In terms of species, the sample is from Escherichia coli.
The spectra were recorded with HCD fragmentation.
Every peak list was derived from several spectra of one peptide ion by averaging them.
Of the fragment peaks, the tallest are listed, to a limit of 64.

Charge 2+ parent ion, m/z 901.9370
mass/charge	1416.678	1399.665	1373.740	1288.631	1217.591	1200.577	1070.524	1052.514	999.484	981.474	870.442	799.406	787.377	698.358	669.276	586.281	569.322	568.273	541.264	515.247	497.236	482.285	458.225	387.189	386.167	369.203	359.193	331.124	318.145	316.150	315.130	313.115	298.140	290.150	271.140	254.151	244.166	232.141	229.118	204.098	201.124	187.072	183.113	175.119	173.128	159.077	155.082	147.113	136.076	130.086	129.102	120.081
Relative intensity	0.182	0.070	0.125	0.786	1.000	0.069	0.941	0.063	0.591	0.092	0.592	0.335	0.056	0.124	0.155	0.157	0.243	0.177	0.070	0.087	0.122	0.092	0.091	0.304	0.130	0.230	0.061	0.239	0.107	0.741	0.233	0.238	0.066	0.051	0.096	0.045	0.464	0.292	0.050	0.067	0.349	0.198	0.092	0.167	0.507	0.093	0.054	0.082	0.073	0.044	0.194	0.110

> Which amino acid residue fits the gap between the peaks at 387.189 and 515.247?
gap=128.058; residue=glutamine (Q); residue mass=128.059

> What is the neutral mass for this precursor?
Taking the proton mass 1.00728 off the m/z and then multiplying by 2 gives 1801.859 Da.

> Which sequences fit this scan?
SLDAQAFAEATESLHGR, very high

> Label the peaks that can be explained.
mz,ion
1217.59,y(11)
1070.52,y(10)
1288.63,y(12)
316.15,b(3)
870.44,y(8)
999.48,y(9)
173.13,a(2)
201.12,b(2)
799.41,y(7)
387.19,b(4)
232.14,y(2)
315.13,int DAQ
369.20,y(3)
187.07,int DA
1416.68,y(13)
568.27,b(6)-18
175.12,y(1)
586.28,b(6)
386.17,int DAQA
698.36,y(6)
497.24,b(5)-18
120.08,imm(F)
271.14,int AQA
159.08,int DA-28
981.47,y(9)-18
183.11,b(2)-18
482.29,y(4)
515.25,b(5)
1399.67,y(13)-17
298.14,b(3)-18
1052.51,y(10)-18
359.19,a(4)
290.15,int AFA
229.12,int LD

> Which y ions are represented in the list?
y1, y2, y3, y4, y6, y7, y8, y9, y10, y11, y12 and y13.

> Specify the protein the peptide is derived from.
Negative modulator of initiation of replication (seqA, P0AFY8), residues 100 to 116.